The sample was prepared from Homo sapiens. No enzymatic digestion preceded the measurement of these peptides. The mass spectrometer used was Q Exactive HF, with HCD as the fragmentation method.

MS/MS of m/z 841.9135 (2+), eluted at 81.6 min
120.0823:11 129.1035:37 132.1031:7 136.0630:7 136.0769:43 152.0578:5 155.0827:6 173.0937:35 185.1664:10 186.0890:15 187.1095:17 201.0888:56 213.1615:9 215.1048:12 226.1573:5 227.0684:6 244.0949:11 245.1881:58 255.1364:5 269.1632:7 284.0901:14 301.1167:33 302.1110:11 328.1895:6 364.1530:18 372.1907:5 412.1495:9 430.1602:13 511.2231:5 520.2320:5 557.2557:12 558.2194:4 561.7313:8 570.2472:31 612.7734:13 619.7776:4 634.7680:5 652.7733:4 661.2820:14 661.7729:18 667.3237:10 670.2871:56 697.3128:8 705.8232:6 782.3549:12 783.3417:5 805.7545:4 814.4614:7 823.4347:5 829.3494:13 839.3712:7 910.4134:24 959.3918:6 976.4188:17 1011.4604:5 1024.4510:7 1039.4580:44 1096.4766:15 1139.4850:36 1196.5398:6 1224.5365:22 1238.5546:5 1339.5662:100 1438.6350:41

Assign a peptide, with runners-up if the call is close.
AEYFRDQEGQDVLL
Confidence: confident

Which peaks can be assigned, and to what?
120.08 imm F, 132.10 y1, 136.08 imm Y, 173.09 a2, 185.17 int(VL-CO), 186.09 int(GQ), 187.11 int(DV-CO), 201.09 b2, 213.16 int(VL), 215.10 int(DV), 244.09 int(DQ), 245.19 y2, 301.12 int(GQD), 328.19 int(DVL), 364.15 b3, 430.16 int(DQEG), 511.22 b4, 520.23 b8++, 612.77 b10++, 661.28 b11-H2O++, 661.77 b11-NH3++, 667.32 b5, 670.29 b11++, 782.35 b6, 910.41 b7, 1011.46 a8, 1039.46 b8, 1096.48 b9, 1196.54 a10, 1224.54 b10, 1339.57 b11, 1438.64 b12

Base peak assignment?
Peak at m/z 1339.5662, assigned b11: the first 11 residues (AEYFRDQEGQD), charge 1+.

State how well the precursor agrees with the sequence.
The calculated m/z comes out at 841.9047, for an error of +10.5 ppm.

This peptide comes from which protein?
ATP synthase F(1) complex subunit beta, mitochondrial (ATP5F1B, P06576), residues 290 to 303.

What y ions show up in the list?
y1 and y2.